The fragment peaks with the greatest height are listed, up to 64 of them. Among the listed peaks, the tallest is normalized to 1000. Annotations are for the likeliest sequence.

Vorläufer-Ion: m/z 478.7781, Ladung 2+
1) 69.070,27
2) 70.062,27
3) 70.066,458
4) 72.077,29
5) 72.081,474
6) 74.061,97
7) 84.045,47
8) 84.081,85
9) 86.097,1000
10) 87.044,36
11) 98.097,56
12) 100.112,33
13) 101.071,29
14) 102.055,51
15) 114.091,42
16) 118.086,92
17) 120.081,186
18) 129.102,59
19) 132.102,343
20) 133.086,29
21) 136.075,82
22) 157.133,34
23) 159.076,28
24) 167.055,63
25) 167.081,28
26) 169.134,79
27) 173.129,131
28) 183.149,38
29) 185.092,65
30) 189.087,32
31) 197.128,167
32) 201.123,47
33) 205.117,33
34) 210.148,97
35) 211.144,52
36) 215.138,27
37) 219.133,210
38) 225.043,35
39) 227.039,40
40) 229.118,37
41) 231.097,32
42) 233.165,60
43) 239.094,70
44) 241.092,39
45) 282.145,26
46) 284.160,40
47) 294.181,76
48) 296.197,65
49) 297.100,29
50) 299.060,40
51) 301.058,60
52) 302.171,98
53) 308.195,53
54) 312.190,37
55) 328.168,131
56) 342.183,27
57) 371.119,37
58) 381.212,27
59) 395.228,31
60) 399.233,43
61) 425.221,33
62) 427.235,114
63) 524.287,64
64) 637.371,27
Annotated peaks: 70.07 immonium P | 72.08 immonium V | 74.06 immonium T | 86.10 immonium L/I | 114.09 y1-H2O | 132.10 y1 | 169.13 a2 | 183.15 internal PL-CO | 189.09 internal TS | 197.13 b2 | 201.12 y2-H2O | 211.14 internal PL | 215.14 internal LT | 219.13 y2 | 294.18 internal PLT-H2O | 296.20 b3 | 302.17 y3-H2O | 312.19 internal PLT | 328.17 internal PVM | 342.18 internal MPL | 425.22 internal PVMP | 427.24 b4 | 524.29 b5 | 637.37 b6
Putative IDs:
1. VPVMPLTSI (0.99)
Chemical formula: C44H77N9O12S; Calculated mass: 955.5412 Da; Share of listed intensity explained: 65%; Protein match: Zinc finger CCCH domain-containing protein 7A (ZC3H7A, Q8IWR0); Species: Homo sapiens; Observed mass: 955.542 Da; Order not shown by the fragments: V1-P2

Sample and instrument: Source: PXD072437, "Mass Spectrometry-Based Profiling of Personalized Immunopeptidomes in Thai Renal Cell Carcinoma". The origin of the sample is Homo sapiens. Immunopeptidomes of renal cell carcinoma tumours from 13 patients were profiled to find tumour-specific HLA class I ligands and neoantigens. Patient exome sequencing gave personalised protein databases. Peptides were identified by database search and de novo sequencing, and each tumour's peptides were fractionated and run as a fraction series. Sample conditions: material: kidney tumour tissue; clinical group: renal cell carcinoma; extract: HLA class I immunopeptides (W6/32 immunoprecipitation); fraction: 6. Sample preparation did not include digestion with a protease. The peptides were measured on Q Exactive HF.